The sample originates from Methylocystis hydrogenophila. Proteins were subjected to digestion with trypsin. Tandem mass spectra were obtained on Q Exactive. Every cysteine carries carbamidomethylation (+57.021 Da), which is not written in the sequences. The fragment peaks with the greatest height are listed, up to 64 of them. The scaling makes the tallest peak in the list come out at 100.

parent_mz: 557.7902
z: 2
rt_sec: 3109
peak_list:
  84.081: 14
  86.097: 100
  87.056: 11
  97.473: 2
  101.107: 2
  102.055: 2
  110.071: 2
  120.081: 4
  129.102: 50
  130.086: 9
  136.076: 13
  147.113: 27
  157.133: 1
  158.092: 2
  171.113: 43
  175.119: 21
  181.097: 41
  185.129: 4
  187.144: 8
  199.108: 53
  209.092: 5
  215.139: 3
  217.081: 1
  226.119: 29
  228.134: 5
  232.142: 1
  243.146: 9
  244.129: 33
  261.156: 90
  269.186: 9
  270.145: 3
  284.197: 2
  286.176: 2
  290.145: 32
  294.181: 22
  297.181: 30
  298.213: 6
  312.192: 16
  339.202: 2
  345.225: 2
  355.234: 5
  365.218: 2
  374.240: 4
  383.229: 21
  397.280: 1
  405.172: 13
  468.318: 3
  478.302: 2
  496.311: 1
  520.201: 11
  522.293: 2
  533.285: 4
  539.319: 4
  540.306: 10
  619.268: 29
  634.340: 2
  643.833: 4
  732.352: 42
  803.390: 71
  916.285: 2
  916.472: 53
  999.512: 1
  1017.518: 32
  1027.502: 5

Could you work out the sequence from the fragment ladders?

Taking the precursor at m/z 557.7902 with its charge of 2+, we get a neutral mass of 1113.566 Da.

y ions: C-terminus first, starting mass water plus a proton (19.018):
y1 175.119: +156.101 = R
y2 290.145: +115.026 = D
y3 405.172: +115.027 = D
y4 520.201: +115.029 = D
y5 619.268: +99.067 = V
y6 732.352: +113.084 = L/I
y7 803.390: +71.038 = A
y8 916.472: +113.082 = L/I
y9 1017.518: +101.046 = T
Taking the last y ion from MH+ leaves 97.06 = P

The b-ion series, read from the N-terminus, with a start of 1.007 (one proton):
b2 199.108: +198.101 = tentatively P + T, order unknown
b3 312.192: +113.084 = L/I
b4 383.229: +71.037 = A
b5 496.311: +113.082 = L/I

The peptide PTIALVDDDR is the match, with a theoretical mass of 1113.567 Da. Telling L from I takes more than these masses.

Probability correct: 99%
Peak annotations: 86.097 (L/I immonium), 157.133 (int IA-CO), 158.092 (y1-NH3), 171.113 (a2), 175.119 (y1), 181.097 (b2-H2O), 185.129 (int IA), 187.144 (int TI-CO), 199.108 (b2), 215.139 (int TI), 284.197 (a3), 286.176 (int TIA), 290.145 (y2), 294.181 (b3-H2O), 298.213 (int IAL), 312.192 (b3), 355.234 (a4), 365.218 (b4-H2O), 383.229 (b4), 397.280 (int IALV), 405.172 (y3), 468.318 (a5), 478.302 (b5-H2O), 496.311 (b5), 520.201 (y4), 619.268 (y5), 732.352 (y6), 803.390 (y7), 916.472 (y8), 999.512 (y9-H2O), 1017.518 (y9)